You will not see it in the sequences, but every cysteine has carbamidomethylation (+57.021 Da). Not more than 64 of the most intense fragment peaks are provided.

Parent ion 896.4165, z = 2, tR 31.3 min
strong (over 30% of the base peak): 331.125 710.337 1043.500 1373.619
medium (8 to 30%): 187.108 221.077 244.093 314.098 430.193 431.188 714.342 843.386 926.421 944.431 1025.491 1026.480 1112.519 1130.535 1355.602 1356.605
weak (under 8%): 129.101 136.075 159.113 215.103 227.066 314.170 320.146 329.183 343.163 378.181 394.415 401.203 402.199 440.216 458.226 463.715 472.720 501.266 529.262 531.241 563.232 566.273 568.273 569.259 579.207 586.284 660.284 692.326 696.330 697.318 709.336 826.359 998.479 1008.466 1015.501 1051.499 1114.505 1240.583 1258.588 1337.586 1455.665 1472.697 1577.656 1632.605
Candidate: KAEEQQETVSQDVVSD [0.99]
Mods: none; Elemental formula: C72H118N20O33; Matched intensity: 79%; Cleavages seen: 12 of 15; Specificity: one end was not made by the enzyme
Assignments: internal-VS-28 = 159.113, internal-VS = 187.108, internal-DV = 215.103, y2 = 221.077, internal-QD = 244.093, internal-DVV = 314.170, y3 = 320.146, b3 = 329.183, internal-SQD = 331.125, internal-QDV = 343.163, y4-18 = 401.203, internal-VSQD = 430.193, b4-18 = 440.216, b4 = 458.226, b8-18^2 = 463.715, b8^2 = 472.720, b5-18 = 568.273, b5-17 = 569.259, b5 = 586.284, b6-18 = 696.330, b6-17 = 697.318, b6 = 714.342, b7-17 = 826.359, b7 = 843.386, b8-18 = 926.421, b8 = 944.431, a9 = 1015.501, b9-18 = 1025.491, b9-17 = 1026.480, b9 = 1043.500, b10-18 = 1112.519, b10 = 1130.535, b11-18 = 1240.583, b11 = 1258.588, b12-18 = 1355.602, b12-17 = 1356.605, b12 = 1373.619, b13-17 = 1455.665, b13 = 1472.697

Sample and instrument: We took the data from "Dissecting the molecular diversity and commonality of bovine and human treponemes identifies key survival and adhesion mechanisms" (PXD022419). The sample: organism: Treponema phagedenis; material: cell pellet. Peptides were generated by digestion with trypsin. Acquisition was done on Q Exactive.